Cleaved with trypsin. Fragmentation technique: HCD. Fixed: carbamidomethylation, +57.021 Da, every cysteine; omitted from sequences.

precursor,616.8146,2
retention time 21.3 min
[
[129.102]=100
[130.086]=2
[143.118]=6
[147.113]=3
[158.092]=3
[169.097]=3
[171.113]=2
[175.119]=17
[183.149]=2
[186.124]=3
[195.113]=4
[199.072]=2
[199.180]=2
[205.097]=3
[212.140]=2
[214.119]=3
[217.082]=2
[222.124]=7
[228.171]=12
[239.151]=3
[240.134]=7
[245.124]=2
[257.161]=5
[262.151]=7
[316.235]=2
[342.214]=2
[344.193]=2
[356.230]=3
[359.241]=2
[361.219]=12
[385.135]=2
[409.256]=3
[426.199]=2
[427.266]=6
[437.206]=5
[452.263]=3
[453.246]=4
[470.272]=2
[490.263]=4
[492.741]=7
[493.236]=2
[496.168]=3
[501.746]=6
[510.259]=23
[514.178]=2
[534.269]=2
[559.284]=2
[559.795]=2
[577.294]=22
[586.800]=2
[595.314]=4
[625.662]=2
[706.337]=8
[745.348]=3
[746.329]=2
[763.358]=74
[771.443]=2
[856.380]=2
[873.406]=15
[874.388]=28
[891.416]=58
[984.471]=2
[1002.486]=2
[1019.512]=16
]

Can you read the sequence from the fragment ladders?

With m/z 616.8146 and charge 2+, the precursor has a neutral mass of 1231.615 Da.

y ladder (C-terminus first), start = water + proton (19.018):
y1 175.119: +156.101 = R
y2 262.151: +87.032 = S
y3 361.219: +99.068 = V
y4 490.263: +129.044 = E
y5 577.294: +87.031 = S
y6 706.337: +129.043 = E
y7 763.358: +57.021 = G
y8 891.416: +128.058 = Q
y9 1019.512: +128.096 = K
Intact peptide (MH+) less the final y ion: 213.11 = maybe G + R, or N + V; order not shown

With a proton (1.007) as the starting point, the b ladder from the N-terminus reads:
b2 214.119: +213.112 = maybe G + R, or N + V; order not shown
b3 342.214: +128.095 = K
b4 470.272: +128.058 = Q

Combined: [gap 213.112]KQGESEVSR. These steps give only the mass of each gap.

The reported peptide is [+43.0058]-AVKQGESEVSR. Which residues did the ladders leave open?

213.112 Da is [+43.0058]-AV, whose residues add up to 213.111.
Peptide mass: 1231.616 Da (calculated).

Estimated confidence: 0.99
Fragment ions:
  158.092 y1-NH3
  175.119 y1
  186.124 a2
  199.072 int. ES-H2O
  214.119 b2
  217.082 int. ES
  228.171 int. VK
  245.124 y2-NH3
  257.161 int. KQ
  262.151 y2
  342.214 b3
  344.193 y3-NH3
  356.230 int. VKQ
  361.219 y3
  437.206 y8-H2O^2
  452.263 b4-H2O
  453.246 b4-NH3
  470.272 b4
  490.263 y4
  501.746 y9-NH3^2
  510.259 y9^2
  559.284 y5-H2O
  559.795 y10^2
  577.294 y5
  706.337 y6
  745.348 y7-H2O
  746.329 y7-NH3
  763.358 y7
  873.406 y8-H2O
  874.388 y8-NH3
  891.416 y8
  1002.486 y9-NH3
  1019.512 y9